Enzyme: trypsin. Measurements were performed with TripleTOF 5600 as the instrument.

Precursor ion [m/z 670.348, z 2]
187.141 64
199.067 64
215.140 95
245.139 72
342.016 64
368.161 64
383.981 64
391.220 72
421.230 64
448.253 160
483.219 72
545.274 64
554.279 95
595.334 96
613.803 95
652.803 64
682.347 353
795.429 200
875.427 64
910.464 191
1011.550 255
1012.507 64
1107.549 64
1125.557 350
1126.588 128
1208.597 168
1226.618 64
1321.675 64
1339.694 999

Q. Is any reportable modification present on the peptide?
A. No modification to report.

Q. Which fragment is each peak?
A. 1339.694 parent | 682.347 y6 | 1125.557 y10 | 795.429 y7 | 910.464 y8 | 1208.597 y11-H2O | 448.253 y4 | 595.334 y5 | 215.140 b2 | 554.279 y10-H2O^2 | 613.803 y11^2 | 875.427 b8-NH3 | 187.141 a2 | 1107.549 y10-H2O | 1226.618 y11

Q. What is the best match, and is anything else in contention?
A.
* LTNTDLSFGPFK [99%]

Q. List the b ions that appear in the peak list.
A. b2.